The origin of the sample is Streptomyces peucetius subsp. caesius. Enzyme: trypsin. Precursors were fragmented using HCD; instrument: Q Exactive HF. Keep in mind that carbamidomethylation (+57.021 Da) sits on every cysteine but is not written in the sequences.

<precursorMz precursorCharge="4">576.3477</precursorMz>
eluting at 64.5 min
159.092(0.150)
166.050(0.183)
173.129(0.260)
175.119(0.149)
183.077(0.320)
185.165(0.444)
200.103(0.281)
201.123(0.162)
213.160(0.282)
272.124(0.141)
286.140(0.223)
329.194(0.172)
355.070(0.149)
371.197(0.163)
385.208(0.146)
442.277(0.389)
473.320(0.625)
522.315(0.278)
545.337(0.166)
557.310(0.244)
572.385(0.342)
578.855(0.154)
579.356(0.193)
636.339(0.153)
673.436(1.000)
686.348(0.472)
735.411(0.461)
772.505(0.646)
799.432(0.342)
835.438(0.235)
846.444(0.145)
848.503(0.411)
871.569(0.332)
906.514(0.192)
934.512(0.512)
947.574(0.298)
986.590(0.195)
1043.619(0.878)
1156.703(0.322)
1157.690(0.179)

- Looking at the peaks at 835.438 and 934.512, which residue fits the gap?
  Gap 99.074: valine (V), residue mass 99.068.

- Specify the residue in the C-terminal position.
  Lysine, K.

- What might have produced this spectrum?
  * AQDVRPPAVIVIGDVVTVGLRK (confidence 99%)

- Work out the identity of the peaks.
  y4 = 473.320, y5 = 572.385, y6 = 673.436, y7 = 772.505, y8 = 871.569, y9 = 986.590, y10 = 1043.619, y10^2+ = 522.315, y11 = 1156.703, y11^2+ = 578.855, b2 = 200.103, b8 = 835.438, b9 = 934.512, b2-17 = 183.077, b18-18^2+ = 906.514, internal VT-28 = 173.129, internal VI-28 = 185.165, internal VT = 201.123, internal VI = 213.160, internal GDV = 272.124, internal IGD = 286.140, internal VIGD = 385.208, y11^2+ isotope = 579.356

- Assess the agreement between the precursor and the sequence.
  The calculated m/z comes out at 576.3456, for an error of +3.7 ppm.

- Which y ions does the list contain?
  y4, y5, y6, y7, y8, y9, y10 and y11.

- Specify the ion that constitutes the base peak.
  Ion: y6. m/z: 673.436. Corresponds to the last 6 residues (TVGLRK), charge 1+.

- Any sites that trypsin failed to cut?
  Missed cleavage count: 1; located after R21.